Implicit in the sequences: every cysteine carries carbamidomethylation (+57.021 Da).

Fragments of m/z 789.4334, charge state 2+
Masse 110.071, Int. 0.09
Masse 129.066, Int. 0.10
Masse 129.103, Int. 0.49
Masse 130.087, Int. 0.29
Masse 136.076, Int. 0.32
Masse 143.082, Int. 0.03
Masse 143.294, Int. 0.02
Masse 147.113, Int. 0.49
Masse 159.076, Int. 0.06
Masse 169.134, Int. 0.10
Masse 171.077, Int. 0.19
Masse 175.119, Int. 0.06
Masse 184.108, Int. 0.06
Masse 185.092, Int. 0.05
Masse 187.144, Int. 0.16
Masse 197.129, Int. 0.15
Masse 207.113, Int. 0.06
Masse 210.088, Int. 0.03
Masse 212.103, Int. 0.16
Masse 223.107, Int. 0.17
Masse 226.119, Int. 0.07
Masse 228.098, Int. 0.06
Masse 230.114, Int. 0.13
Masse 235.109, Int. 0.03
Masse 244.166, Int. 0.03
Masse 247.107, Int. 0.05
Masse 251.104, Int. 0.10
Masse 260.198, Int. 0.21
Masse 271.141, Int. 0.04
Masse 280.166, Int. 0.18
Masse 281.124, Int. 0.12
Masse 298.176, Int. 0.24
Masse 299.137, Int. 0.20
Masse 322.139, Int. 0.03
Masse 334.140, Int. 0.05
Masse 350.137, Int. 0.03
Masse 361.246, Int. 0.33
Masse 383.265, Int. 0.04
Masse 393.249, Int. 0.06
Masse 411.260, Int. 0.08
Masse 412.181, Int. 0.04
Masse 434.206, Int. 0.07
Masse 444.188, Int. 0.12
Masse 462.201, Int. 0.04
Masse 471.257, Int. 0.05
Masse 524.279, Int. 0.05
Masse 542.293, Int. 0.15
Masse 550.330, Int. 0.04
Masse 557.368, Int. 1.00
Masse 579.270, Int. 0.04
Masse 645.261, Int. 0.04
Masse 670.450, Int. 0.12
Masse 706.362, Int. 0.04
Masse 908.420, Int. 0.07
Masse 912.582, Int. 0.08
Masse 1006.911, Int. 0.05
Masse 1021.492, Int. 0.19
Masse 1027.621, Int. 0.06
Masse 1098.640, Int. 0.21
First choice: AGTSYADNKLPVTIK [0.99]
Mods: none
Chemical formula: C70H116N18O23
Precursor error: +3.9 ppm
Explained intensity: 73%
Protein match: Fibronectin type-III domain-containing protein (HMPREF9195_00674, A0AA87NW58)
Position in protein: 536-550
Order not shown by the fragments: A1-G2, S4-A6, N8-K9, P11-V12
Interpreted peaks:
Masse 110.071, Int. 0.09 (n/a)
Masse 129.066, Int. 0.10 (b2+)
Masse 129.103, Int. 0.49 (y1-H2O+)
Masse 130.087, Int. 0.29 (y1-NH3+)
Masse 136.076, Int. 0.32 (immonium Y)
Masse 143.082, Int. 0.03 (n/a)
Masse 143.294, Int. 0.02 (n/a)
Masse 147.113, Int. 0.49 (y1+)
Masse 159.076, Int. 0.06 (GT internal)
Masse 169.134, Int. 0.10 (PV-CO internal)
Masse 171.077, Int. 0.19 (n/a)
Masse 175.119, Int. 0.06 (n/a)
Masse 184.108, Int. 0.06 (n/a)
Masse 185.092, Int. 0.05 (n/a)
Masse 187.144, Int. 0.16 (n/a)
Masse 197.129, Int. 0.15 (PV internal)
Masse 207.113, Int. 0.06 (YA-CO internal)
Masse 210.088, Int. 0.03 (n/a)
Masse 212.103, Int. 0.16 (b3-H2O+)
Masse 223.107, Int. 0.17 (SY-CO internal)
Masse 226.119, Int. 0.07 (n/a)
Masse 228.098, Int. 0.06 (n/a)
Masse 230.114, Int. 0.13 (b3+)
Masse 235.109, Int. 0.03 (YA internal)
Masse 244.166, Int. 0.03 (n/a)
Masse 247.107, Int. 0.05 (n/a)
Masse 251.104, Int. 0.10 (SY internal)
Masse 260.198, Int. 0.21 (y2+)
Masse 271.141, Int. 0.04 (n/a)
Masse 280.166, Int. 0.18 (PVT-H2O internal)
Masse 281.124, Int. 0.12 (n/a)
Masse 298.176, Int. 0.24 (PVT internal)
Masse 299.137, Int. 0.20 (b4-H2O+)
Masse 322.139, Int. 0.03 (SYA internal)
Masse 334.140, Int. 0.05 (n/a)
Masse 350.137, Int. 0.03 (YAD internal)
Masse 361.246, Int. 0.33 (y3+)
Masse 383.265, Int. 0.04 (n/a)
Masse 393.249, Int. 0.06 (n/a)
Masse 411.260, Int. 0.08 (LPVT internal)
Masse 412.181, Int. 0.04 (n/a)
Masse 434.206, Int. 0.07 (n/a)
Masse 444.188, Int. 0.12 (n/a)
Masse 462.201, Int. 0.04 (b5-H2O+)
Masse 471.257, Int. 0.05 (DNKL internal)
Masse 524.279, Int. 0.05 (n/a)
Masse 542.293, Int. 0.15 (n/a)
Masse 550.330, Int. 0.04 (n/a)
Masse 557.368, Int. 1.00 (y5+)
Masse 579.270, Int. 0.04 (n/a)
Masse 645.261, Int. 0.04 (n/a)
Masse 670.450, Int. 0.12 (y6+)
Masse 706.362, Int. 0.04 (n/a)
Masse 908.420, Int. 0.07 (b9+)
Masse 912.582, Int. 0.08 (y8+)
Masse 1006.911, Int. 0.05 (n/a)
Masse 1021.492, Int. 0.19 (b10+)
Masse 1027.621, Int. 0.06 (y9+)
Masse 1098.640, Int. 0.21 (n/a)

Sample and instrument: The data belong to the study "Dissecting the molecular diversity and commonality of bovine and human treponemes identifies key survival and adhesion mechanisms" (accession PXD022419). The sample: material: cell pellet. Enzyme: trypsin. These spectra were measured on Q Exactive.